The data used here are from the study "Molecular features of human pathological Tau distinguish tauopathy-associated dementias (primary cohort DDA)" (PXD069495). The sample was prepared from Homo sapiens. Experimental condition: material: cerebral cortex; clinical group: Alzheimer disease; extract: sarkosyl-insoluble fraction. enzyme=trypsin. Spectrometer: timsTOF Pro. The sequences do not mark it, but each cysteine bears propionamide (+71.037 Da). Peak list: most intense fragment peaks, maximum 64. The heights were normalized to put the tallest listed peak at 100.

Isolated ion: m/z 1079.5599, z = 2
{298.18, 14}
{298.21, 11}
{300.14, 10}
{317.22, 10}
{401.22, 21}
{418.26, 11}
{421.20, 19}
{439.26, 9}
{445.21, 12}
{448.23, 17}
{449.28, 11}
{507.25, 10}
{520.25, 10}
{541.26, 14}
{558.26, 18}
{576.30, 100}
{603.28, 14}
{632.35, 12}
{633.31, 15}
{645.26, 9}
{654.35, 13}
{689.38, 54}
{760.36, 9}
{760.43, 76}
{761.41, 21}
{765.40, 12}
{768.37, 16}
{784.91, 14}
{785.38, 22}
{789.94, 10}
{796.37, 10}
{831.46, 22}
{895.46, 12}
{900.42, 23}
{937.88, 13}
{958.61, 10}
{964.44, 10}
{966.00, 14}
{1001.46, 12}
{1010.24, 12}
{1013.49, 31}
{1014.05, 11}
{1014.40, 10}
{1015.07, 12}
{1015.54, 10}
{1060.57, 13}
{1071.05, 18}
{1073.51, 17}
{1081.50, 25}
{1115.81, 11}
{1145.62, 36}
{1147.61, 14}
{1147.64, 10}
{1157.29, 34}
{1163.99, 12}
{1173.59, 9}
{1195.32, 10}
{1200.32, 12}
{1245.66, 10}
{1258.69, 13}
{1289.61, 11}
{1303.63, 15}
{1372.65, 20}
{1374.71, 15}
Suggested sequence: MPSLENLDLSQVAAISNDLK
Chance of being right: 90%
PTMs: none
Formula: C92H156N24O33S
Theoretical neutral mass: 2157.0987 Da
Mass error: +3.0 ppm
Explained intensity: 42%
Bond coverage: 9 of 19
Protein match: Neurofilament light polypeptide (NEFL, P07196)
Position in protein: 65-84
Species: Homo sapiens
Observed mass: 2157.105 Da
Cleavage: one end was not made by the enzyme
Order not shown by the fragments: P2-E5, N6-L7, S10-V12, S16-K20
Identified fragments: 576.30 (y5) | 689.38 (y6) | 760.43 (y7) | 831.46 (y8) | 1145.62 (y11) | 1258.69 (y12) | 1014.05 (y19^2) | 558.26 (b5) | 785.38 (b7) | 900.42 (b8) | 1013.49 (b9) | 768.37 (b7-17) | 1071.05 (precursor-17^2) | 541.26 (int. PSLEN) | 654.35 (int. PSLENL)